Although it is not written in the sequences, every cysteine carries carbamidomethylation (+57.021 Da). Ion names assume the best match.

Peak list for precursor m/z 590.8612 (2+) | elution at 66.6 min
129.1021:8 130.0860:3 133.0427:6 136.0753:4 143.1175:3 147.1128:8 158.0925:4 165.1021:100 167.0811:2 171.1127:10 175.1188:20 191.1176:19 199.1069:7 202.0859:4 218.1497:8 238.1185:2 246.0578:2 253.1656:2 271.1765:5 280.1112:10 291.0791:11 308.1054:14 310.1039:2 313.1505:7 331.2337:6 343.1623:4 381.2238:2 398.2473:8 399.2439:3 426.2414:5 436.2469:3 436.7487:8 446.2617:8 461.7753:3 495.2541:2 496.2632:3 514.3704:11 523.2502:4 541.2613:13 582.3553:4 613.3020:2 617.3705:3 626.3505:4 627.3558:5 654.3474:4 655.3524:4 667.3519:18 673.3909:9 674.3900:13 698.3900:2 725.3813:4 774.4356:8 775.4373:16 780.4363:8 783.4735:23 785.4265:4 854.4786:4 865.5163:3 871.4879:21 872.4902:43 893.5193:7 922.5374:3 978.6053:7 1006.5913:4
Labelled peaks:
175.1188 → y1
514.3704 → y4
783.4735 → y7
398.2473 → b4
667.3519 → b7
780.4363 → b8
893.5193 → b9
158.0925 → y1-NH3
271.1765 → y2-NH3
922.5374 → y8-NH3
461.7753 → y8-NH3^2+
381.2238 → b4-NH3
Potential peptides:
  AGIRPGDIILR: 99%
Modifications: none
Molecular formula: C52H93N17O14
Calculated mass: 1179.7088 Da
Precursor mass error: -0.8 ppm
Bond coverage: 5 of 10
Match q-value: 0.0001
Species: Cupriavidus metallidurans
Observed mass: 1179.708 Da
Further peaks fit a co-eluting peptide: FCPTGGIDLAK [z=2] - y1 147.1128, y2 218.1497, b2 308.1054, y3 331.2337, y4 446.2617, y7 673.3909, y8 774.4356, y9 871.4879

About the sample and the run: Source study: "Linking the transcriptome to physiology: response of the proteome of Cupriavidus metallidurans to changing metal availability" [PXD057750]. The sample analysed here came from Cupriavidus metallidurans CH34. Sample conditions: medium: Tris-buffered mineral salt medium with sodium gluconate. The peptides result from digestion with trypsin. Run on Orbitrap Exploris 480, fragmented with HCD.